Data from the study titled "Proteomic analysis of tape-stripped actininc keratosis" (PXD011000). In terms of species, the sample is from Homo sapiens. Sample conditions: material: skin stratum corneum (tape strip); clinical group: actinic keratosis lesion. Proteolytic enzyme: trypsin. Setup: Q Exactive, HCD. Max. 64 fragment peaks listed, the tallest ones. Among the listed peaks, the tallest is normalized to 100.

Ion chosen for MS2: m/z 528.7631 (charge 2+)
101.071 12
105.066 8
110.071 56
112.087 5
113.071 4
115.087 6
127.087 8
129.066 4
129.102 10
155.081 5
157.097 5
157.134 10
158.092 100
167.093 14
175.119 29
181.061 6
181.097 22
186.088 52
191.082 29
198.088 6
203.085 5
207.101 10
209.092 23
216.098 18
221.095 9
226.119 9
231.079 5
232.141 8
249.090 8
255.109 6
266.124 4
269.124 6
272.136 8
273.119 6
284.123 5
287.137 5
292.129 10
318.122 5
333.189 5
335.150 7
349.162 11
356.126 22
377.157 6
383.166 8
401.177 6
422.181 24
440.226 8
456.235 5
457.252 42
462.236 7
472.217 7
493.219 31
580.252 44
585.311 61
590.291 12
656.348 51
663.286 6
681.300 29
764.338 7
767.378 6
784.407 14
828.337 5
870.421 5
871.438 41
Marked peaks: 175.119 -> y1 +R, 232.141 -> y2 +G, 457.252 -> y4 +PQ, 585.311 -> y6 +GA, 656.348 -> y7 +A, 784.407 -> y8 +Q, 871.438 -> y9 +S, 186.088 -> b2 +(+57.02)-GA, 273.119 -> b3 +S, 401.177 -> b4 +Q, 472.217 -> b5 +A, 440.226 -> y4-NH3, 767.378 -> y8-NH3, 255.109 -> b3-H2O, 383.166 -> b4-H2O, 158.092 -> a2, 129.066 -> AG internal, 198.088 -> SQ-H2O internal, 216.098 -> SQ internal, 226.119 -> PQ internal, 269.124 -> ASQ-H2O internal, 287.137 -> ASQ internal, 101.071 -> imm. Q, 112.087 -> imm. R-NH3
Candidate sequences:
#1 (+57.02)-GASQAGAPQGR (70%)